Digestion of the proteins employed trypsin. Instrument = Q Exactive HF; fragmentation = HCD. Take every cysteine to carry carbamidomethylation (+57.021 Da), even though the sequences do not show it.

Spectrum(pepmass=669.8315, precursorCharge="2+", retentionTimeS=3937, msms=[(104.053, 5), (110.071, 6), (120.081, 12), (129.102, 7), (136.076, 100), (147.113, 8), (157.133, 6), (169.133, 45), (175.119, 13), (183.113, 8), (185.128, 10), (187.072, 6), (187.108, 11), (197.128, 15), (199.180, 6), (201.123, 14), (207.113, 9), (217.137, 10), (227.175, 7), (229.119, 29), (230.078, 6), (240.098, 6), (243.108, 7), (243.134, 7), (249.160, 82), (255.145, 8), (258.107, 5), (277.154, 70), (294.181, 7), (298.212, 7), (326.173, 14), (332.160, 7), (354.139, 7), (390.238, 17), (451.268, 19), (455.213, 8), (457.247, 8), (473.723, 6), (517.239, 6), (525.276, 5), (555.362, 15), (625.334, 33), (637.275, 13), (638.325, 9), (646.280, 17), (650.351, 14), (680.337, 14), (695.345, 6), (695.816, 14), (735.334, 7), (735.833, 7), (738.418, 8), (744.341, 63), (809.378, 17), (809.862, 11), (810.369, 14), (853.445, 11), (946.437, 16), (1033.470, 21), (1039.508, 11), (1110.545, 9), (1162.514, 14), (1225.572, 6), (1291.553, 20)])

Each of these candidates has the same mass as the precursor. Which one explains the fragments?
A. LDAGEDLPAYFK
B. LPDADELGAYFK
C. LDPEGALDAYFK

Candidate A. Matched b and y ion counts: 10 for A, 5 for B and 8 for C.

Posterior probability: 99%
What each peak is: {"y1+": 147.113, "y2+": 294.181, "y3+": 457.247, "y5+": 625.334, "y6+": 738.418, "y7+": 853.445, "y9+": 1039.508, "y10+": 1110.545, "y11+": 1225.572, "b2+": 229.119, "y1-H2O+": 129.102, "y2-NH3+": 277.154, "a2+": 201.123, "AGE-H2O internal": 240.098, "AGE internal": 258.107, "DLP internal": 326.173, "PAY internal": 332.160, "EDLP internal": 455.213, "immonium F": 120.081, "immonium Y": 136.076}
Looks chimeric with: YLLMPVEESHENDYIR, 3+, precursor 669.99. Ions: y1+ 175.119, b3+ 390.238, y3+ 451.268, y5+ 680.337, y6+ 809.378, y7+ 946.437, y8+ 1033.470, y9+ 1162.514, y10+ 1291.553